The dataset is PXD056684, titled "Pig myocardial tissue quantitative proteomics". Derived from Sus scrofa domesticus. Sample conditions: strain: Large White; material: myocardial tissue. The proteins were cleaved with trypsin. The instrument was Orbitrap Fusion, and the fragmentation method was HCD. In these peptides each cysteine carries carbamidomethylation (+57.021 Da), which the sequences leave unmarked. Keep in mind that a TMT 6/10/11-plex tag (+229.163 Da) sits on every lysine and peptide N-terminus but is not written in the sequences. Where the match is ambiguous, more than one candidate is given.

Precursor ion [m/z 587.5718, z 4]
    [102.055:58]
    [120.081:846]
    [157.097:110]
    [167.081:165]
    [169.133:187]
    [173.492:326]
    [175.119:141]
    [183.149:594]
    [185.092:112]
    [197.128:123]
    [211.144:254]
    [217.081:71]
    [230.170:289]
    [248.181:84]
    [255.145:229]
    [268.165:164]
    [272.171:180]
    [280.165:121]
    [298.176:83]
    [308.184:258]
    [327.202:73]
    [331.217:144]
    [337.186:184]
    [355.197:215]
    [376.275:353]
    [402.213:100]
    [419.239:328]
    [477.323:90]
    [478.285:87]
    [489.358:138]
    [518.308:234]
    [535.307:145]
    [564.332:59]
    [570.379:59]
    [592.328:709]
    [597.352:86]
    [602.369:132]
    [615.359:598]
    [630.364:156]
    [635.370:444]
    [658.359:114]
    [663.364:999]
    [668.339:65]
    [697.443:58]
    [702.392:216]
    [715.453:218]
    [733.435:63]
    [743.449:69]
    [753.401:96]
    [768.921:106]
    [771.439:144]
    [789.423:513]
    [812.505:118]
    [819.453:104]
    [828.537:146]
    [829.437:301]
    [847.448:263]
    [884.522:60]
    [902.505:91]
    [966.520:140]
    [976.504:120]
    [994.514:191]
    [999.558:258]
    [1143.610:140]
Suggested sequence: TFGGAPSFPLGSPLSSPVFPR
Assignment confidence: 0.99
PTMs: only the fixed ones | Mass error: +0.2 ppm | Explained intensity: 77% | Bond coverage: 17 of 20 | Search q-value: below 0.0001 | Measured neutral mass: 2346.258 Da | Order taken from the database: P6-S7, P9-L10, G11-S12
Fragment matches:
  663.364 b5
  120.081 F immonium
  592.328 b4
  615.359 y5
  183.149 int. PL-CO
  789.423 y7
  635.370 a5
  419.239 y3
  829.437 b7-H2O
  230.170 intact tag
  847.448 b7
  999.558 y9
  308.184 y5^2+
  211.144 int. PL
  518.308 y4
  255.145 y2-NH3
  702.392 y6
  355.197 int. PLGS
  994.514 b8
  169.133 int. PV-CO
  272.171 y2
  167.081 int. PS-H2O
  268.165 int. PLG
  535.307 b3
  331.217 b1
  175.119 y1
  966.520 a8
  1143.610 y11
  197.128 int. PV
  280.165 int. SPL-H2O
  976.504 b8-H2O
  185.092 int. PS
  157.097 int. PS-CO
  819.453 a7
  402.213 y3-NH3
  902.505 y8
  478.285 b2
  298.176 int. SPL
  564.332 a4